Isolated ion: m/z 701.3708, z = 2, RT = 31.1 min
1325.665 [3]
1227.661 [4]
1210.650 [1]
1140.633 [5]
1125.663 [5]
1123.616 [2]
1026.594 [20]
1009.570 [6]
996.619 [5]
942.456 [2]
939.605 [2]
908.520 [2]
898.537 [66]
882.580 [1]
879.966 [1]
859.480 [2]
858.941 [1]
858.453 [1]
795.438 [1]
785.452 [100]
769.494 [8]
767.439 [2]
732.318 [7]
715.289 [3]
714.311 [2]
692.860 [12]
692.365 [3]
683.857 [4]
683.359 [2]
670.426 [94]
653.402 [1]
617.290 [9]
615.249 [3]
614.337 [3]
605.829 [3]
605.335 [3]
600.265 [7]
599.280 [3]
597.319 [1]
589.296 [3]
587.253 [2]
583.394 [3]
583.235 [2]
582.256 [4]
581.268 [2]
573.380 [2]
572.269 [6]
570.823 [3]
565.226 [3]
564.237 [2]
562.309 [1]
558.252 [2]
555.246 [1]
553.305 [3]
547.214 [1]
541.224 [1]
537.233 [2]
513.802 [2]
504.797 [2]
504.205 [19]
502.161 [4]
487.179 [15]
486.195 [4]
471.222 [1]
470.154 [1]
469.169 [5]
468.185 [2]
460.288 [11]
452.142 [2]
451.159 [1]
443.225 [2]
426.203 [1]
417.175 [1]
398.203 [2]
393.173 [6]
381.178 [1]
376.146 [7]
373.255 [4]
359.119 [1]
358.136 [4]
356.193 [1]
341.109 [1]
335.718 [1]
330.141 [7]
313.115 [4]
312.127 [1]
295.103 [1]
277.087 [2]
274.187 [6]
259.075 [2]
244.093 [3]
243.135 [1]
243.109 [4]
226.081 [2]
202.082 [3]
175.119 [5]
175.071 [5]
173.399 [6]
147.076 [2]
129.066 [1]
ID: SSSNQIDPLSVVR
Match confidence: 0.99
Other candidates: none close
Modified residues: none
Formula: C58H100N18O22
Calculated mass: 1400.7260 Da
Protein match: Methionine--tRNA ligase (metG, A0A0D8FYT4)
Organism: Ferrimicrobium acidiphilum
Matched peaks:
175.119  y1 +R
274.187  y2 +V
373.255  y3 +V
460.288  y4 +S
670.426  y6 +PL
335.718  y6++
785.452  y7 +D
898.537  y8 +I
1026.594  y9 +Q
513.802  y9++
1140.633  y10 +N
570.823  y10++
1227.661  y11 +S
614.337  y11++
175.071  b2 +SS
376.146  b4 +SN
504.205  b5 +Q
617.290  b6 +I
732.318  b7 +D
942.456  b9 +PL
653.402  y6-NH3
767.439  y7-H2O
1009.570  y9-NH3
504.797  y9-H2O++
1123.616  y10-NH3
562.309  y10-NH3++
1210.650  y11-NH3
605.335  y11-H2O++
605.829  y11-NH3++
244.093  b3-H2O
358.136  b4-H2O
359.119  b4-NH3
486.195  b5-H2O
487.179  b5-NH3
599.280  b6-H2O
600.265  b6-NH3
714.311  b7-H2O
715.289  b7-NH3
147.076  a2
589.296  a6
692.365  precursor-H2O++
692.860  precursor-NH3++
202.082  SN internal
243.109  NQ internal
330.141  SNQ internal
356.193  NQI internal
417.175  SSNQ internal
443.225  SNQI internal
471.222  NQID internal

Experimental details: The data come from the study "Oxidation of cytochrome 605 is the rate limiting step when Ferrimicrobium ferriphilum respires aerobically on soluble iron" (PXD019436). Source organism: Ferrimicrobium acidiphilum DSM 19497. Sample conditions: run type: fraction series; strain: DSM 19497; material: cells; fraction: basic reverse phase fraction 09. Cleavage enzyme: trypsin. Fragmentation by HCD; spectra measured on Orbitrap Fusion.